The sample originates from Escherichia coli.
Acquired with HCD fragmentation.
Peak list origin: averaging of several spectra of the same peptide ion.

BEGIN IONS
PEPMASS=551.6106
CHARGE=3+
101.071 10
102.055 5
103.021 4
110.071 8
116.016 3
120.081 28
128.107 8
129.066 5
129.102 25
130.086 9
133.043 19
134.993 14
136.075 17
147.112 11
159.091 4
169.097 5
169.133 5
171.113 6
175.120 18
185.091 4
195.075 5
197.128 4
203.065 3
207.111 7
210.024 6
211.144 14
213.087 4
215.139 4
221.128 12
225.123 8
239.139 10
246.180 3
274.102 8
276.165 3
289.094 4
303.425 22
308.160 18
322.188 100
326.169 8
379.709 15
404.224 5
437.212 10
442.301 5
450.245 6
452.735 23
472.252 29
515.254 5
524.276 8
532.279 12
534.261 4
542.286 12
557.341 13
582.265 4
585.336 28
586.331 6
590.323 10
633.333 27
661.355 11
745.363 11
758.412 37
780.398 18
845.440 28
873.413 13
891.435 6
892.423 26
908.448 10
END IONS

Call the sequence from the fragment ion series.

Neutral mass 1651.810 Da (precursor m/z 551.6106, 3+).

In the y series, reading runs from the C-terminus and begins at water plus a proton (19.018):
y1 175.120: +156.102 = R
y2 276.165: +101.045 = T
y3 404.224: +128.059 = Q
y4 532.279: +128.055 = Q
y5 633.333: +101.054 = T
y6 780.398: +147.065 = F
y7 908.448: +128.050 = Q
Subtract the last y ion from the whole peptide (MH+): 744.37 = a gap that this step does not resolve

The b ions, taken from the N-terminus, build up from a proton (1.007):
b ion 472.252: +471.245 = a gap that this step does not resolve
b ion 585.336: +113.084 = L/I
b ion 745.363: +160.027 = a gap (could be C + G, in either order)
b ion 873.413: +128.050 = Q

Reading, N- to C-terminus: <471.245>L<160.027>QFTQQTR (unresolved stretches are given as masses). L = Leu or Ile.

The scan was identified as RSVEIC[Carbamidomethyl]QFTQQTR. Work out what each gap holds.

471.245 Da is RSVE, whose residues add up to 471.244.
160.027 Da is C[Carbamidomethyl], whose residues add up to 160.031.
Calculated mass 1651.810 Da; observed 1651.810 Da.

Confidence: confident
Matched peaks: b4 at 472.252, b5 at 585.336, F immonium at 120.081, y5 at 633.333, C(cam) immonium at 133.043, y1 at 175.120, y5-H2O++ at 308.160, y6 at 780.398, b7 at 873.413, a5 at 557.341, y4 at 532.279, b6 at 745.363, Q immonium at 101.071, b7++ at 437.212, y7 at 908.448, b5 M+1 at 586.331, y7-NH3 at 891.435, y3 at 404.224, E immonium at 102.055, y4-NH3 at 515.254, y9-H2O++ at 582.265, y2 at 276.165